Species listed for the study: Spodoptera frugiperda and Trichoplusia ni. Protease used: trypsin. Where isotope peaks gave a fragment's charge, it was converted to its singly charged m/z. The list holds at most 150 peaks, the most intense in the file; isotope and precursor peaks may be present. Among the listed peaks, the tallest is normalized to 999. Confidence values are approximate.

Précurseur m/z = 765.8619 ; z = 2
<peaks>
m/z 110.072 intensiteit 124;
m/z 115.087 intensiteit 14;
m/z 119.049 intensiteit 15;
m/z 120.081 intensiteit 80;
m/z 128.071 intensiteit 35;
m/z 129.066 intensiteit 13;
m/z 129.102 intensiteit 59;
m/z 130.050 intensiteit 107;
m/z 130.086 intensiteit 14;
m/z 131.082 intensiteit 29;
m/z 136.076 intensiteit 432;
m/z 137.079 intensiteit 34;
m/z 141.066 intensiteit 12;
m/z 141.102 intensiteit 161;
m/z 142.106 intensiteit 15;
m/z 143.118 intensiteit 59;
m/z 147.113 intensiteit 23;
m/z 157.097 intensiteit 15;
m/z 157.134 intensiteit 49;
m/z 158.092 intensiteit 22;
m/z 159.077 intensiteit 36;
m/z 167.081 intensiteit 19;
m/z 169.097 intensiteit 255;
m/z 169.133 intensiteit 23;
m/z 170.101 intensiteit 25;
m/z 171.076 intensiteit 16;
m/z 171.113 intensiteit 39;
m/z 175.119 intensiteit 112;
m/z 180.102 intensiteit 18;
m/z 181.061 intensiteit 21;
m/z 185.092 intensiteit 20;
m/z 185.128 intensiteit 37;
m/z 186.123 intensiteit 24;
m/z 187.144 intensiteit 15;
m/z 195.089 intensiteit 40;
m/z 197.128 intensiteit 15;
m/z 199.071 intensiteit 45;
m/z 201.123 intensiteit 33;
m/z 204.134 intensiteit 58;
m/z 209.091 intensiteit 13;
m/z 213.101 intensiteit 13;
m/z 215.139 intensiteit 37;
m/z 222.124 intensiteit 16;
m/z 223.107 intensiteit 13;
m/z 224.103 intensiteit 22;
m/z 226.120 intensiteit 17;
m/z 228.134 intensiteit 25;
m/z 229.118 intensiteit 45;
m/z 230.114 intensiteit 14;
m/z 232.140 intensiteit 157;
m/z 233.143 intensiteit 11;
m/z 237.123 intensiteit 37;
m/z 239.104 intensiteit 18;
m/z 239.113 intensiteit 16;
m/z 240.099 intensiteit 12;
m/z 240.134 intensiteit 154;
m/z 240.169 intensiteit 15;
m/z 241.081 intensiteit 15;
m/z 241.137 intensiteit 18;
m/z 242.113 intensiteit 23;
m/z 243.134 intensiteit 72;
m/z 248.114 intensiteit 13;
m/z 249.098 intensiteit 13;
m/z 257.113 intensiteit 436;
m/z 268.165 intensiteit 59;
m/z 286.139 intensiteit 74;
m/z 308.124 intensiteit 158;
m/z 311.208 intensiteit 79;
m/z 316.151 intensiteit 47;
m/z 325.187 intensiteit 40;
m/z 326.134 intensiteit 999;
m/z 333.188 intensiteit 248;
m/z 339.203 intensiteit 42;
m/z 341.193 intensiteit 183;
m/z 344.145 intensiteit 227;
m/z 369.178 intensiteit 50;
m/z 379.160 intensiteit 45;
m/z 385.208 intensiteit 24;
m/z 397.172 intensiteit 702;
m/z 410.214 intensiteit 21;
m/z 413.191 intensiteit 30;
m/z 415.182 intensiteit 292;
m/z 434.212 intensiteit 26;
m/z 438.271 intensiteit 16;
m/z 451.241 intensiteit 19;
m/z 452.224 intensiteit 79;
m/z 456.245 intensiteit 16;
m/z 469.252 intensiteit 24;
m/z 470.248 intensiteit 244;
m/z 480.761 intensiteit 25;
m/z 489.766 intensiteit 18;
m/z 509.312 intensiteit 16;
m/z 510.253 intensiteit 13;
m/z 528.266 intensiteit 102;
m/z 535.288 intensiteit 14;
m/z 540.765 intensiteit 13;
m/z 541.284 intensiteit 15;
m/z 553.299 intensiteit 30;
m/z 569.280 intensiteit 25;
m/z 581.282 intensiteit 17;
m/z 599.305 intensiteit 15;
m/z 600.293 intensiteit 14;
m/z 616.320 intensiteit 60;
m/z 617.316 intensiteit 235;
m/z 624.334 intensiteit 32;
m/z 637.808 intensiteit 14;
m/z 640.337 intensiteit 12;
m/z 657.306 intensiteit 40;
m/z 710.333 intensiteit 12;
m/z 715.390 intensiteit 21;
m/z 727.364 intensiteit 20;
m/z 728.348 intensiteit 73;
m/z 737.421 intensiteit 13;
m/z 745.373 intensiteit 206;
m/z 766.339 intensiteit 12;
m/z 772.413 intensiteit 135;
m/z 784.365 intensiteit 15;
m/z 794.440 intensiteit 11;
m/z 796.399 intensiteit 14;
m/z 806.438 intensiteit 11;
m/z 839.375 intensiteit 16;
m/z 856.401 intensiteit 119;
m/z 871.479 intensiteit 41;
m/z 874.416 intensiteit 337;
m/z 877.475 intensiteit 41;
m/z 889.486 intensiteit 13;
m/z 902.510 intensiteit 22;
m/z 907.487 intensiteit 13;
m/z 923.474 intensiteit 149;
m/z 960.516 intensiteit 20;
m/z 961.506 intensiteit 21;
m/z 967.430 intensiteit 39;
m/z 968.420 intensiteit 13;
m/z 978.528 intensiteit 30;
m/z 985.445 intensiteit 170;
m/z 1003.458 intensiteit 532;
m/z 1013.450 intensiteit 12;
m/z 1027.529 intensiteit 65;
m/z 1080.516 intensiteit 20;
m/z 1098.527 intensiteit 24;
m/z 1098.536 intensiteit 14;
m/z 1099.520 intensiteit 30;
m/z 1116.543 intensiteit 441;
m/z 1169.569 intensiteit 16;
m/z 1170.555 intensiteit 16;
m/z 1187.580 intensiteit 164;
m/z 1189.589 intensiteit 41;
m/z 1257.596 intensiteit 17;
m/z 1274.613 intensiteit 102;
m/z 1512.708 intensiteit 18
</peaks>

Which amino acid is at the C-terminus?
Arginine [R].

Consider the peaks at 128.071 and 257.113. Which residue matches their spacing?
Subtraction gives 129.042, which matches the residue mass of glutamate (E) (129.043).

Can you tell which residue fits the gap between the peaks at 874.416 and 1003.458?
A gap of 129.042 fits glutamate (E), residue mass 129.043.

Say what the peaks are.
110.072 -> imm H | 120.081 -> imm F | 128.071 -> b1 | 131.082 -> internal SA-CO | 141.066 -> internal SA-H2O | 157.134 -> internal AL-CO | 158.092 -> y1-NH3 | 159.077 -> internal SA | 175.119 -> y1 | 185.128 -> internal AL | 215.139 -> internal LE-CO | 229.118 -> a2 | 232.140 -> y2 | 233.143 -> y2 isotope | 239.104 -> b2-H2O | 239.113 -> internal HT | 243.134 -> internal LE | 257.113 -> b2 | 316.151 -> a3 | 326.134 -> b3-H2O | 333.188 -> y3 | 344.145 -> b3 | 397.172 -> b4-H2O | 413.191 -> internal QFH | 415.182 -> b4 | 470.248 -> y4 | 510.253 -> b5-H2O | 528.266 -> b5 | 599.305 -> y5-H2O | 600.293 -> y5-NH3 | 617.316 -> y5 | 637.808 -> y11 2+ | 657.306 -> b6 | 727.364 -> y6-H2O | 728.348 -> y6-NH3 | 745.373 -> y6 | 856.401 -> y7-H2O | 874.416 -> y7 | 985.445 -> y8-H2O | 1003.458 -> y8 | 1098.527 -> y9-H2O | 1099.520 -> y9-NH3 | 1116.543 -> y9 | 1169.569 -> y10-H2O | 1170.555 -> y10-NH3 | 1187.580 -> y10 | 1257.596 -> y11-NH3 | 1274.613 -> y11

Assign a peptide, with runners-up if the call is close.
[Formyl]-VESALEEQFHTGR
Estimated probability: 90%

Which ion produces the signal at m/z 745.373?
m/z 745.373 is y6: the last 6 residues (QFHTGR), charge 1+.

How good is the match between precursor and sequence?
-1.2 ppm, based on a calculated m/z of 765.8628.